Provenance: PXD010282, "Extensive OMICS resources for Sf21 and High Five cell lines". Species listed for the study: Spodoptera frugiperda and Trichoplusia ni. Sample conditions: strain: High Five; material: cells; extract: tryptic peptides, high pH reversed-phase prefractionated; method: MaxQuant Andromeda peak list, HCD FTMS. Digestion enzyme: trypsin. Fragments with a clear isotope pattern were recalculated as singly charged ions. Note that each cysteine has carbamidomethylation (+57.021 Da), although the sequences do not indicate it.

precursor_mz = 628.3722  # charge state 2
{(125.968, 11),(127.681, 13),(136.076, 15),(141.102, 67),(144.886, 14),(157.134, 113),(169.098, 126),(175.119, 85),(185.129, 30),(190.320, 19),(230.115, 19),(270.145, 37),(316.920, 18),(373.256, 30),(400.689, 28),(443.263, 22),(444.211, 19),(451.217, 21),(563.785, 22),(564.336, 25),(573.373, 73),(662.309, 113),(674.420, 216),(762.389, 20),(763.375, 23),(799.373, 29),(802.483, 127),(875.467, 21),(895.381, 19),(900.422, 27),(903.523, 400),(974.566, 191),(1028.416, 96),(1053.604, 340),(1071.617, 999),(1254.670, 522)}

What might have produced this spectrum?
ALPATQTTVVVR
Match probability: 0.99

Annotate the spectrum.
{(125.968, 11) [n/a],(127.681, 13) [n/a],(136.076, 15) [n/a],(141.102, 67) [int PA-CO],(144.886, 14) [n/a],(157.134, 113) [a2],(169.098, 126) [int PA],(175.119, 85) [y1],(185.129, 30) [b2],(190.320, 19) [n/a],(230.115, 19) [int TQ],(270.145, 37) [int PAT],(316.920, 18) [n/a],(373.256, 30) [y3],(400.689, 28) [n/a],(443.263, 22) [y8-H2O++],(444.211, 19) [n/a],(451.217, 21) [n/a],(563.785, 22) [n/a],(564.336, 25) [n/a],(573.373, 73) [y5],(662.309, 113) [n/a],(674.420, 216) [y6],(762.389, 20) [n/a],(763.375, 23) [n/a],(799.373, 29) [n/a],(802.483, 127) [y7],(875.467, 21) [n/a],(895.381, 19) [n/a],(900.422, 27) [n/a],(903.523, 400) [y8],(974.566, 191) [y9],(1028.416, 96) [n/a],(1053.604, 340) [y10-H2O],(1071.617, 999) [y10],(1254.670, 522) [n/a]}

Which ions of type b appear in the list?
b2.